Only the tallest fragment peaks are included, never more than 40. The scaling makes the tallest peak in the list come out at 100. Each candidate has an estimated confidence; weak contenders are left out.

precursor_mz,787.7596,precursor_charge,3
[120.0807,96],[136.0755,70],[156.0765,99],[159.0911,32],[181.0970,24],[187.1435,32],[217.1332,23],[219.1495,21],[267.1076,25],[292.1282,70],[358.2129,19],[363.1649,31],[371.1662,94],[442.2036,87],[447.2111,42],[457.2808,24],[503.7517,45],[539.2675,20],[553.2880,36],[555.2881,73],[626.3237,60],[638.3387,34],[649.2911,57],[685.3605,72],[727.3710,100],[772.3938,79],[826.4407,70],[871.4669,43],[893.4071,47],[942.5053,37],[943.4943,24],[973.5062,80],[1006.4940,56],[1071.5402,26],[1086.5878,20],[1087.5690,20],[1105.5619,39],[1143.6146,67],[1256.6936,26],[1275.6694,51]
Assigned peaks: 120.0807 is immonium F | 136.0755 is immonium Y | 156.0765 is y1 | 267.1076 is y2-NH3 | 292.1282 is b2 | 358.2129 is internal PFL | 363.1649 is b3 | 371.1662 is y3 | 442.2036 is y4 | 457.2808 is internal PFLV | 555.2881 is y5 | 626.3237 is y6 | 649.2911 is b6 | 727.3710 is y7 | 826.4407 is y8 | 893.4071 is b8 | 973.5062 is y9 | 1006.4940 is b9 | 1086.5878 is y10 | 1105.5619 is b10 | 1143.6146 is y11 | 1256.6936 is y12 | 1275.6694 is b12
ID: YQASAQPFLVLGIFVTALASQH
ID confidence: 99%
Other contenders: none in contention
Mass error: +1.7 ppm
Backbone bonds with an ion: 16 of 21
Measured neutral mass: 2360.257 Da
Residues whose order the peaks leave open: Y1-Q2, S4-Q6, P7-F8, S20-Q21

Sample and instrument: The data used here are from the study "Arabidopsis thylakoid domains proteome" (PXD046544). Organism of origin: Arabidopsis thaliana. The sample: strain: Col-0; genotype: wild type; material: thylakoid stroma lamellae fraction. Enzymatic digestion was performed using trypsin. Measured on Q Exactive (HCD).